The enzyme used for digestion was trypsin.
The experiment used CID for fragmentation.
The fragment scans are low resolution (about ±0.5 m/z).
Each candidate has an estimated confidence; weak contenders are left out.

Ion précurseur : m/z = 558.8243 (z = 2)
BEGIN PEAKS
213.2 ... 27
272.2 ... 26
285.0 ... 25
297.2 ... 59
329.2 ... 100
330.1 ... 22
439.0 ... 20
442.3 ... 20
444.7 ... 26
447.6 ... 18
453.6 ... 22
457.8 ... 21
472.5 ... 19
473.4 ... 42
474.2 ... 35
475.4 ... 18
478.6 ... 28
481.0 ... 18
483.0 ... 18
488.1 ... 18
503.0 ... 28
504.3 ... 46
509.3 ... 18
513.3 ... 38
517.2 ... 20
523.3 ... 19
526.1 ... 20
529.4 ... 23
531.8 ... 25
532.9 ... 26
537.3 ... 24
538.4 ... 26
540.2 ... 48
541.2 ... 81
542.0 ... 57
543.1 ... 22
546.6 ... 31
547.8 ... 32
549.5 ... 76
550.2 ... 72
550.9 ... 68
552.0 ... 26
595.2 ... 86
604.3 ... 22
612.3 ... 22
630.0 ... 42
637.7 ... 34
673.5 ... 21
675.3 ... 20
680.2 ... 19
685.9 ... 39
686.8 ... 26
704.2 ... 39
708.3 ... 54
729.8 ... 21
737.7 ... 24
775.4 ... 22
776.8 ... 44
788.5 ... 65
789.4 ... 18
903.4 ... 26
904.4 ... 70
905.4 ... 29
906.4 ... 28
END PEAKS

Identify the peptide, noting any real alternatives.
{"LVEYVAIGPR": "firm, 99%"}

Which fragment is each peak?
- y2, 272.2
- y3, 329.2
- y4, 442.3
- y5, 513.3
- y6, 612.3
- y7, 775.4
- y8, 904.4
- b2, 213.2
- b5, 604.3
- b6, 675.3
- b7, 788.5
- prec-18^2+, 549.5
- b7 isotope, 789.4
- y8 isotope, 905.4

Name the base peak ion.
The m/z 329.2 peak is y3, meaning the last 3 residues (GPR), charge 1+.

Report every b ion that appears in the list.
b2, b5, b6 and b7.

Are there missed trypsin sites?
No missed cleavages.